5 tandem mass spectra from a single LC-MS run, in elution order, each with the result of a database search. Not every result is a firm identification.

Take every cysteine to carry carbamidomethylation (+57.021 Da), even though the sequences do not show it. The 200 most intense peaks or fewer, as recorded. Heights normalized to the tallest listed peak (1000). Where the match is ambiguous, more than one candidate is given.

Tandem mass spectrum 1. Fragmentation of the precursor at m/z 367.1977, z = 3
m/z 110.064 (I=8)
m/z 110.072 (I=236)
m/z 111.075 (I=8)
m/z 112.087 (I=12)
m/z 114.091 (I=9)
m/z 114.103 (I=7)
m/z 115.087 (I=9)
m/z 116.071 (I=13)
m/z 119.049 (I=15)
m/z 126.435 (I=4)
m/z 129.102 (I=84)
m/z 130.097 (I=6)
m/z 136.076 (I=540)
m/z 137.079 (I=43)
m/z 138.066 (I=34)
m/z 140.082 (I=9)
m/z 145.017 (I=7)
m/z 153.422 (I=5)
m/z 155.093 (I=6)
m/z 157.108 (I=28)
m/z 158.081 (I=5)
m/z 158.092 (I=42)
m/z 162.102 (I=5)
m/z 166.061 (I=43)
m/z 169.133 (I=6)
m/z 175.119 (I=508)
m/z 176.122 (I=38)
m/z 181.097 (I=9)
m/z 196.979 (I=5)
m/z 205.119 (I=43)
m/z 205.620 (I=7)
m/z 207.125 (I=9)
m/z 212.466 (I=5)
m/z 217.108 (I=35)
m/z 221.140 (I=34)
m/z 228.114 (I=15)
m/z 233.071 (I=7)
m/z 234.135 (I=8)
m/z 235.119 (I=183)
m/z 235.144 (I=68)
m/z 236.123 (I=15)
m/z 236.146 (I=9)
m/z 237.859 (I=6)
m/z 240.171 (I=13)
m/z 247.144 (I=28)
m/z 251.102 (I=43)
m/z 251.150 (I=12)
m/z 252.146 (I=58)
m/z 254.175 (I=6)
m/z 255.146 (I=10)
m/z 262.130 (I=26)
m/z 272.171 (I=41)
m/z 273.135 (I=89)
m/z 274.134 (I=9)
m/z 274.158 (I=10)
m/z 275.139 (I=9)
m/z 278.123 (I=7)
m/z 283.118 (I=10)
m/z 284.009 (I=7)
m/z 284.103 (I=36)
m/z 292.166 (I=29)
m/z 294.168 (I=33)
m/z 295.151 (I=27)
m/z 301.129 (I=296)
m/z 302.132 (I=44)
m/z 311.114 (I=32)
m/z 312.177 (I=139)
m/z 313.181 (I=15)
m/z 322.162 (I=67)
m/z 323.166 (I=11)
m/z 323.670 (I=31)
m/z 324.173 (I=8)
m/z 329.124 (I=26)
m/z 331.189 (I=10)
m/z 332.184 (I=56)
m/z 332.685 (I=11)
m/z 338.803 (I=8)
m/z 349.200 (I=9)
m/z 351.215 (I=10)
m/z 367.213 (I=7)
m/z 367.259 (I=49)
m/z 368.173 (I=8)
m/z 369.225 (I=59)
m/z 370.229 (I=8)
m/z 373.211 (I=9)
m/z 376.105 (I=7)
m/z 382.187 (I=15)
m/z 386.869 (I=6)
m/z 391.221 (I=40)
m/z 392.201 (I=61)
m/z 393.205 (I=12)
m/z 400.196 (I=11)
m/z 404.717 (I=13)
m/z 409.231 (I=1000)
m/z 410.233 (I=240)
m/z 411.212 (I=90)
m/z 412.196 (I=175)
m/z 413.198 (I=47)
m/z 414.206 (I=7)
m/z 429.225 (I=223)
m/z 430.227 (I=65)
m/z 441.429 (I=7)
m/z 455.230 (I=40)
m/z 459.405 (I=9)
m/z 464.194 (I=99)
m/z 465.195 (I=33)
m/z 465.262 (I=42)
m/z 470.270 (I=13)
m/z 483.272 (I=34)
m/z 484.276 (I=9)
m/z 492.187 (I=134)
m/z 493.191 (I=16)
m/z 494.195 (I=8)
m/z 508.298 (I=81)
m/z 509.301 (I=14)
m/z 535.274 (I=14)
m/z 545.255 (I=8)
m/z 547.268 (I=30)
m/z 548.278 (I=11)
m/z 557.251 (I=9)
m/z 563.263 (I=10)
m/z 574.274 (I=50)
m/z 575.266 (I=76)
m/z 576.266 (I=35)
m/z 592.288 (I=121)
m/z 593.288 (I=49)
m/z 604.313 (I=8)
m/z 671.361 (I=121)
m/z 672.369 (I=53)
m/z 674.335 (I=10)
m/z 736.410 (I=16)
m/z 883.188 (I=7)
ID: KYHYVPHR (near certain)
Marked peaks:
  175.119 y1
  312.177 y2
  409.231 y3
  205.119 y3^2
  508.298 y4
  671.361 y5
  404.717 y6^2
  292.166 b2
  429.225 b3
  592.288 b4
  157.108 y1-18
  158.092 y1-17
  294.168 y2-18
  295.151 y2-17
  391.221 y3-18
  392.201 y3-17
  274.158 b2-18
  275.139 b2-17
  411.212 b3-18
  412.196 b3-17
  574.274 b4-18
  575.266 b4-17
  674.335 b5-17
  207.125 int PH-28
  235.119 int PH
  273.135 int YH-28
  301.129 int YH
  400.196 int HYV
  464.194 int YHY
  563.263 int YHYV
  110.072 Imm-H
  112.087 Imm-R-17
  136.076 Imm-Y
  111.075 Imm-H isotope
  137.079 Imm-Y isotope
  176.122 y1 isotope
  205.620 y3^2 isotope
  236.123 int PH isotope
  302.132 int YH isotope
  313.181 y2 isotope
  393.205 y3-17 isotope
  410.233 y3 isotope
  413.198 b3-17 isotope
  414.206 b3-17 2nd isotope
  430.227 b3 isotope
  465.195 int YHY isotope
  509.301 y4 isotope
  576.266 b4-17 isotope
  593.288 b4 isotope
  672.369 y5 isotope

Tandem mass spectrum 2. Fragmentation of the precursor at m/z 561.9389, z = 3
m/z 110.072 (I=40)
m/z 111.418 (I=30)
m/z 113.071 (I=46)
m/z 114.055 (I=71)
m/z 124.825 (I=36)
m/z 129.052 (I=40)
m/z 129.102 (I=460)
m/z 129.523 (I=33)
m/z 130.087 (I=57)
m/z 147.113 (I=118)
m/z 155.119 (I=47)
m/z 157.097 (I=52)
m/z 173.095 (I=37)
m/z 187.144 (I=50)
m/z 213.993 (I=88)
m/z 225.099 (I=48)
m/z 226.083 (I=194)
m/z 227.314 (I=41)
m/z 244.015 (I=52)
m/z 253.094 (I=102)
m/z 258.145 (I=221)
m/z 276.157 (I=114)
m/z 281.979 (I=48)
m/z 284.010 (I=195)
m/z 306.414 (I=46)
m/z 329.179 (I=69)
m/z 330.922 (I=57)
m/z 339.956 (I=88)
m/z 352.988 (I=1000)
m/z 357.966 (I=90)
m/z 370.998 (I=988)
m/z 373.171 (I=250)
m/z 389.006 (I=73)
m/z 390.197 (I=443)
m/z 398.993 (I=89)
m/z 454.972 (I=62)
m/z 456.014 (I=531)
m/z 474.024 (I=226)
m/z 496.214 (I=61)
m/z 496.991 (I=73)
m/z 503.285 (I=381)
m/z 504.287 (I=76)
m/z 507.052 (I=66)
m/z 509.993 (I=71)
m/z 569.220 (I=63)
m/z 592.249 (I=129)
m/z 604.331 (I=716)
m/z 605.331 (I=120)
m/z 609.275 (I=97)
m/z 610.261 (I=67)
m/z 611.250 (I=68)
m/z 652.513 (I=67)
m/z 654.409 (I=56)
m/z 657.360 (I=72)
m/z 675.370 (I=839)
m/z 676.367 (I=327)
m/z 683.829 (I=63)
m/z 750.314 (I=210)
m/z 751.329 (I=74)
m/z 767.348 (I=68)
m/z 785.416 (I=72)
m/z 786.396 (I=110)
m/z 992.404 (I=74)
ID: GVDHSNR[Deamidated]NQATLNEK (likely); alternatively GVDHSN[Deamidated]RNQATLNEK (long shot); alternatively GVDHSNRN[Deamidated]QATLNEK (long shot)
The fragments leave the site open.
Marked peaks for the first candidate:
  147.113 y1
  276.157 y2
  390.197 y3
  503.285 y4
  604.331 y5
  675.370 y6
  157.097 b2
  496.214 b5
  610.261 b6
  767.348 b7
  130.087 y1-17
  258.145 y2-18
  373.171 y3-17
  657.360 y6-18
  329.179 y6-18^2
  785.416 y7-18
  786.396 y7-17
  592.249 b6-18
  750.314 b7-17
  129.102 a2
  225.099 int HS
  253.094 int DH
  110.072 Imm-H
  504.287 y4 isotope
  605.331 y5 isotope
  676.367 y6 isotope

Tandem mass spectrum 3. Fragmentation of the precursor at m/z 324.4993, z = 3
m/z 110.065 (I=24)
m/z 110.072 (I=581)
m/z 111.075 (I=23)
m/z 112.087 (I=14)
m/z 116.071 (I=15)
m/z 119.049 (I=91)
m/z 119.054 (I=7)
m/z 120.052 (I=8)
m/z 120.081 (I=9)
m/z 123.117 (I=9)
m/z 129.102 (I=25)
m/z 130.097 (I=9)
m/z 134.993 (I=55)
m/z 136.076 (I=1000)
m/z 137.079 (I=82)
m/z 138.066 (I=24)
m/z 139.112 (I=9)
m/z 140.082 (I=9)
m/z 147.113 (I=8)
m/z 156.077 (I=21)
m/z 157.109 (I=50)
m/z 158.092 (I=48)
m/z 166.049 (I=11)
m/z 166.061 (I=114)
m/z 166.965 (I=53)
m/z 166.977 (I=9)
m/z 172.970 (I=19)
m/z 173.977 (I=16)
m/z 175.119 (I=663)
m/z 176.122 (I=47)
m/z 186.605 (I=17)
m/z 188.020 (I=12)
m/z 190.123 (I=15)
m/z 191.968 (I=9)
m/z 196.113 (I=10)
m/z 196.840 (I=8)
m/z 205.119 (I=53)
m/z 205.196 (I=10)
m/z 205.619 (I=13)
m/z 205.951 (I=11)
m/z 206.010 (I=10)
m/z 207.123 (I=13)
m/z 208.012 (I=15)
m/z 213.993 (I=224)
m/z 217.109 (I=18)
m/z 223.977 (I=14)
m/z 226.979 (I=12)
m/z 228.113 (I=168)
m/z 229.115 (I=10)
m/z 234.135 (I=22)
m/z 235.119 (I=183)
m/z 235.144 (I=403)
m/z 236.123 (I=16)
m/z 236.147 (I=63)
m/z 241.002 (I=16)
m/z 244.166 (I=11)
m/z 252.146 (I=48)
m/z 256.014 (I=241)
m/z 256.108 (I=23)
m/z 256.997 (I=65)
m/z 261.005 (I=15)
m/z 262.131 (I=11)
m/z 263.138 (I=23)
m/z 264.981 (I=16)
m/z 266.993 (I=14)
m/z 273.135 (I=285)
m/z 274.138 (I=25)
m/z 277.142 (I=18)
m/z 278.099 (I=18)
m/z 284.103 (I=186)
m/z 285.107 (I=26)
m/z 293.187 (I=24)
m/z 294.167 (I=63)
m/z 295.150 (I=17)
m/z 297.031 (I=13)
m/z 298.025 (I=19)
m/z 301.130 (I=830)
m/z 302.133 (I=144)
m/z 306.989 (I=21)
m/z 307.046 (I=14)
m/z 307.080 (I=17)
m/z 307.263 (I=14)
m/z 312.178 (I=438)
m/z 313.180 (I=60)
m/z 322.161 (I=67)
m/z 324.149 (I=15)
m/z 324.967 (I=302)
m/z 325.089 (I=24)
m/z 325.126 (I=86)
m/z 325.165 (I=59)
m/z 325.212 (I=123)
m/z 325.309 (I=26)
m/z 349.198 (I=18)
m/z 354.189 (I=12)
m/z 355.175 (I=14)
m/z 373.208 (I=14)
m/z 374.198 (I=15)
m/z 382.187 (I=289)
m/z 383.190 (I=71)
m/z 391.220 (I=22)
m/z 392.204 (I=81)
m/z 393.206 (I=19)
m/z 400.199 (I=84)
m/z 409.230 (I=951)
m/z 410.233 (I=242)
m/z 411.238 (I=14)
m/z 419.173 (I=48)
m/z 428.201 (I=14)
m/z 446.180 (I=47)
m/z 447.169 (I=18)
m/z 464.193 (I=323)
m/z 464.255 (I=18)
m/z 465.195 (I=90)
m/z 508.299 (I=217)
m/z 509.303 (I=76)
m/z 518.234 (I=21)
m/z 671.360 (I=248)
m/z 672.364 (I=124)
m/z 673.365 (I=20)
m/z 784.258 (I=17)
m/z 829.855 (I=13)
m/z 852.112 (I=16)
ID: YHYVPHR (near certain)
Marked peaks:
  175.119 y1
  312.178 y2
  409.230 y3
  205.119 y3^2
  508.299 y4
  671.360 y5
  301.130 b2
  464.193 b3
  157.109 y1-18
  158.092 y1-17
  294.167 y2-18
  295.150 y2-17
  391.220 y3-18
  392.204 y3-17
  446.180 b3-18
  273.135 a2
  207.123 int PH-28
  235.119 int PH
  235.144 int YV-28
  263.138 int YV
  400.199 int HYV
  110.072 Imm-H
  112.087 Imm-R-17
  136.076 Imm-Y
  111.075 Imm-H isotope
  137.079 Imm-Y isotope
  176.122 y1 isotope
  205.619 y3^2 isotope
  236.123 int PH isotope
  236.147 int YV-28 isotope
  274.138 a2 isotope
  302.133 b2 isotope
  313.180 y2 isotope
  393.206 y3-17 isotope
  410.233 y3 isotope
  411.238 y3 2nd isotope
  465.195 b3 isotope
  509.303 y4 isotope
  672.364 y5 isotope
  673.365 y5 2nd isotope

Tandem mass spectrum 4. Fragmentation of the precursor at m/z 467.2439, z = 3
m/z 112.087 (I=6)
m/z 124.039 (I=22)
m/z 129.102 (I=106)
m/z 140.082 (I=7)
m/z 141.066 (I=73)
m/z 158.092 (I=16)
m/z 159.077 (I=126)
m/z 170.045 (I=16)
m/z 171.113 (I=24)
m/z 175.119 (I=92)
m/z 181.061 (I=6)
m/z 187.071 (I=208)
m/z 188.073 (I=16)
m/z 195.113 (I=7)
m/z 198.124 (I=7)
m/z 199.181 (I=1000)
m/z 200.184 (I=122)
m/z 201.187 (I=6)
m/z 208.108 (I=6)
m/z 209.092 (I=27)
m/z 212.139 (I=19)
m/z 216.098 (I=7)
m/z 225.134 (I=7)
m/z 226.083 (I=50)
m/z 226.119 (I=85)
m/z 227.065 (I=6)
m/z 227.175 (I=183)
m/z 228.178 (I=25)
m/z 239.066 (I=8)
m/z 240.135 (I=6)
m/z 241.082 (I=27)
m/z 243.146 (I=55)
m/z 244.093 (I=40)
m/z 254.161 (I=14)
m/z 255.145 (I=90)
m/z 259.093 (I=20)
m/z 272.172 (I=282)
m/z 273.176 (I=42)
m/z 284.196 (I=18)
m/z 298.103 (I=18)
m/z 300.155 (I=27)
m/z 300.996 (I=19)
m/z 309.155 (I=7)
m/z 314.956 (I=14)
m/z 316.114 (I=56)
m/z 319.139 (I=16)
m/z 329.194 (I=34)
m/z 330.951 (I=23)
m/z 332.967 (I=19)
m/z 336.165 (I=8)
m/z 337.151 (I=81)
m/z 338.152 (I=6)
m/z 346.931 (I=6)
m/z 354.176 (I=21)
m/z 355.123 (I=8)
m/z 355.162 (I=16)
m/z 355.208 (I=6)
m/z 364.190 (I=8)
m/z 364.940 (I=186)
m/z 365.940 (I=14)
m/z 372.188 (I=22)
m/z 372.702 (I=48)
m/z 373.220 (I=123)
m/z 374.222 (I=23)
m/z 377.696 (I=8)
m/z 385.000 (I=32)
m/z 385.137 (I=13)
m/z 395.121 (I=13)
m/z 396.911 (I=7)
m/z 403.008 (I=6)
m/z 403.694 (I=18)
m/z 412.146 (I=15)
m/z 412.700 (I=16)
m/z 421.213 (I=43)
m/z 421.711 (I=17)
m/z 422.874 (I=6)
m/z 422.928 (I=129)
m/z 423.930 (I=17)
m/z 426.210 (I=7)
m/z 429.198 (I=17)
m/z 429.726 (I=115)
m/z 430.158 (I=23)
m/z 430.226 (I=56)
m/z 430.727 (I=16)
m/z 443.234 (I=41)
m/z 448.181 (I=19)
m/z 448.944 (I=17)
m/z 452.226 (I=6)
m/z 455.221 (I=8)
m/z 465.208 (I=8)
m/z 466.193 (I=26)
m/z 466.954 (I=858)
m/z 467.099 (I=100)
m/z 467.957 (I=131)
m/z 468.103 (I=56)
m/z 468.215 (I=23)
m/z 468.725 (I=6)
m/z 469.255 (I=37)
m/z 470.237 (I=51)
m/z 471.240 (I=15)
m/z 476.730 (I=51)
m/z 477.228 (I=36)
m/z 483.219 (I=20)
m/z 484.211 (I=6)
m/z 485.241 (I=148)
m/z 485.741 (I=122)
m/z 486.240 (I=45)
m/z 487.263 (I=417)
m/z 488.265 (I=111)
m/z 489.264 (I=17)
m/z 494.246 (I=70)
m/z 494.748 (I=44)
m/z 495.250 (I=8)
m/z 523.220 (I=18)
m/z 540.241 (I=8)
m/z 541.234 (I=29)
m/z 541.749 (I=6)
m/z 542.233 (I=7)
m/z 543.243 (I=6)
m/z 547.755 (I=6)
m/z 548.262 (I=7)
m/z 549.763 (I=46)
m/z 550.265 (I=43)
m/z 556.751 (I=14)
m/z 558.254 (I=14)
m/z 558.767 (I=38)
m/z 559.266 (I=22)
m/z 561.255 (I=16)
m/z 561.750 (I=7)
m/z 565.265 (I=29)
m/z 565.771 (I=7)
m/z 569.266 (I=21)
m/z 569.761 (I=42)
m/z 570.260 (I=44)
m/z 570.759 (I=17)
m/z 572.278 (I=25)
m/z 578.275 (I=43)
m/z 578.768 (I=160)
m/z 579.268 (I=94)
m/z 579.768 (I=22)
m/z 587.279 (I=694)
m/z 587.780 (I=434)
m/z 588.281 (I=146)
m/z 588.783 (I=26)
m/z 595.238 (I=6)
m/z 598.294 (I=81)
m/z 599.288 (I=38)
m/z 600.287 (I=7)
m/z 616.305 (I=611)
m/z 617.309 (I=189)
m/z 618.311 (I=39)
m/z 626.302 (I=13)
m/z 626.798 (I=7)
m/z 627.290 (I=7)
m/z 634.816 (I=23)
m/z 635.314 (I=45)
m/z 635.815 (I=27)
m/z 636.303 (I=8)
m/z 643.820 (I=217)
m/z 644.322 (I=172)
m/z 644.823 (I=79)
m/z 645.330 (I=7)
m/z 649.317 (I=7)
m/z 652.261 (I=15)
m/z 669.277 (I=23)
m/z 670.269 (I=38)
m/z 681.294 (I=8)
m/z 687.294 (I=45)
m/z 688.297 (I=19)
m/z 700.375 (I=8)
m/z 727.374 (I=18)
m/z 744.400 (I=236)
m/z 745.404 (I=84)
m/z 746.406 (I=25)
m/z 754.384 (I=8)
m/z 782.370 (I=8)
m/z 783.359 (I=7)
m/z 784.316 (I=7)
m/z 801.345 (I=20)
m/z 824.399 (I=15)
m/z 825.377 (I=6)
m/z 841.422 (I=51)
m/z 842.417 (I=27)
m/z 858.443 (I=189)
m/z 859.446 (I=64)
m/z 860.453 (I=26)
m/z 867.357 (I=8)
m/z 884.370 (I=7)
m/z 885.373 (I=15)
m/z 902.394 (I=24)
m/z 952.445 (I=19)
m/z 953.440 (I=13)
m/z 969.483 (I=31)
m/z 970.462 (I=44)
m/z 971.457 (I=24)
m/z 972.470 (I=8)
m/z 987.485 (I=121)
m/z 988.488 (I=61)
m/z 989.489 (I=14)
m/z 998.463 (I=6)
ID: LLGEENKENTPR (near certain)
Marked peaks:
  175.119 y1
  272.172 y2
  373.220 y3
  487.263 y4
  616.305 y5
  744.400 y6
  372.702 y6^2
  858.443 y7
  429.726 y7^2
  987.485 y8
  494.246 y8^2
  558.767 y9^2
  587.279 y10^2
  643.820 y11^2
  227.175 b2
  284.196 b3
  158.092 y1-17
  254.161 y2-18
  255.145 y2-17
  355.208 y3-18
  469.255 y4-18
  470.237 y4-17
  598.294 y5-18
  727.374 y6-17
  364.190 y6-17^2
  841.422 y7-17
  421.213 y7-17^2
  969.483 y8-18
  970.462 y8-17
  485.241 y8-18^2
  549.763 y9-18^2
  578.275 y10-18^2
  578.768 y10-17^2
  634.816 y11-18^2
  635.314 y11-17^2
  199.181 a2
  159.077 int GE-28
  171.113 int LG
  187.071 int GE
  216.098 int NT
  226.083 int EN-18
  241.082 int EE-18
  243.146 int NK
  244.093 int EN
  259.093 int EE
  298.103 int GEE-18
  300.155 int LGE
  316.114 int GEE
  354.176 int ENK-18
  372.188 int ENK
  429.198 int LGEE
  430.158 int GEEN
  112.087 Imm-R-17
  188.073 int GE isotope
  200.184 a2 isotope
  201.187 a2 2nd isotope
  228.178 b2 isotope
  273.176 y2 isotope
  374.222 y3 isotope
  421.711 y7-17^2 isotope
  430.226 y7^2 isotope
  430.727 y7^2 2nd isotope
  471.240 y4-17 isotope
  485.741 y8-18^2 isotope
  486.240 y8-18^2 2nd isotope
  488.265 y4 isotope
  489.264 y4 2nd isotope
  494.748 y8^2 isotope
  495.250 y8^2 2nd isotope
  550.265 y9-18^2 isotope
  559.266 y9^2 isotope
  579.268 y10-17^2 isotope
  579.768 y10-17^2 2nd isotope
  587.780 y10^2 isotope
  588.281 y10^2 2nd isotope
  588.783 y10^2 3rd isotope
  617.309 y5 isotope
  618.311 y5 2nd isotope
  635.815 y11-17^2 isotope
  644.322 y11^2 isotope
  644.823 y11^2 2nd isotope
  645.330 y11^2 3rd isotope
  745.404 y6 isotope
  746.406 y6 2nd isotope
  859.446 y7 isotope
  860.453 y7 2nd isotope
  971.457 y8-17 isotope
  988.488 y8 isotope
  989.489 y8 2nd isotope

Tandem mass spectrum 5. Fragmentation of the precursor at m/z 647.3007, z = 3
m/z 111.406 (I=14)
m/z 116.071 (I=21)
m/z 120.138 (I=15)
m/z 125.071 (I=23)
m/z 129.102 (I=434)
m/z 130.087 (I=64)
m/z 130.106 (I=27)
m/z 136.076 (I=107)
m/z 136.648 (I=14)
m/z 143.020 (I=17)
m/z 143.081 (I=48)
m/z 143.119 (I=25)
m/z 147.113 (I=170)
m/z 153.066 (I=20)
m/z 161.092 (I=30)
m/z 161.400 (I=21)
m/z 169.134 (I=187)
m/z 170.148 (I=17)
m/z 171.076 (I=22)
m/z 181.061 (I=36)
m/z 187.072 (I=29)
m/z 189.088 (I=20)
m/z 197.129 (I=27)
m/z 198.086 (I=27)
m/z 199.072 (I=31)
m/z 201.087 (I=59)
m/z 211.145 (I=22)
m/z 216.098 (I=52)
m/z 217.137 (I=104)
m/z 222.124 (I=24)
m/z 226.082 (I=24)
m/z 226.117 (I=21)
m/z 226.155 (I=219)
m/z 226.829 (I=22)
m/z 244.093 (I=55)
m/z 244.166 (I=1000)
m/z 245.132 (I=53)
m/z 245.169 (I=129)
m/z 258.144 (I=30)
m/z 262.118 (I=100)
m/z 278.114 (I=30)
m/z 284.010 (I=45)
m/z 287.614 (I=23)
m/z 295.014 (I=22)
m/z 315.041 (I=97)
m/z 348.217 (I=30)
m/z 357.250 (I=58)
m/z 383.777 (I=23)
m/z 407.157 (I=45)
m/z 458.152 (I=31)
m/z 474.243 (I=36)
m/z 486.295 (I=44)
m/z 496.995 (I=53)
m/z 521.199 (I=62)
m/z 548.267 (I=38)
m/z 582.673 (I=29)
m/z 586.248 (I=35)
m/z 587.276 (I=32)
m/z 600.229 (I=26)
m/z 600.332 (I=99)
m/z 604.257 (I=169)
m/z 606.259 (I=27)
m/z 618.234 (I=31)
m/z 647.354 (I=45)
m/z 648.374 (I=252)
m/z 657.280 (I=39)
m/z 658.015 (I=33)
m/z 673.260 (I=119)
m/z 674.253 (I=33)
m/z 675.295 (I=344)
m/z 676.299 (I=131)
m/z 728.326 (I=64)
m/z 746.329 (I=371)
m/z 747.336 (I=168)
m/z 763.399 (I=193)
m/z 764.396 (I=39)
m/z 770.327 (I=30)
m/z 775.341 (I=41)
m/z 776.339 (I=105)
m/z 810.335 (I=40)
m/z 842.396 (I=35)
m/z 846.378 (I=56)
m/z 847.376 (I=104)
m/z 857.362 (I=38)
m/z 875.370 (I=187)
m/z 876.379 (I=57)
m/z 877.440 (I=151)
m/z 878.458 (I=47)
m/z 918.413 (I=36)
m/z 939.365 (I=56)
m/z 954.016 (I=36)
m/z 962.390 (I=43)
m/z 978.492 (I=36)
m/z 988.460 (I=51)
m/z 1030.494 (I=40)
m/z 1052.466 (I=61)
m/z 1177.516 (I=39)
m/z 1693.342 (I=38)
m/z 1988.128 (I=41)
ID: KEGSSDAAESTNYNEIPK (near certain)
Marked peaks:
  147.113 y1
  244.166 y2
  357.250 y3
  486.295 y4
  600.332 y5
  763.399 y6
  877.440 y7
  978.492 y8
  258.144 b2
  604.257 b6
  675.295 b7
  746.329 b8
  875.370 b9
  1177.516 b12
  129.102 y1-18
  130.087 y1-17
  226.155 y2-18
  586.248 b6-18
  657.280 b7-18
  728.326 b8-18
  857.362 b9-18
  847.376 a9
  143.081 int AA
  161.092 int ST-28
  171.076 int ST-18
  187.072 int EG
  189.088 int ST
  198.086 int TN-18
  201.087 int AE
  211.145 int IP
  216.098 int TN
  226.082 int NE-18
  244.093 int NE
  278.114 int NY
  407.157 int YNE
  521.199 int NYNE
  136.076 Imm-Y
  130.106 y1-18 isotope
  245.169 y2 isotope
  676.299 b7 isotope
  747.336 b8 isotope
  764.396 y6 isotope
  876.379 b9 isotope

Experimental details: Sample from Homo sapiens. Protease for the digest: trypsin. The experiment used HCD for fragmentation.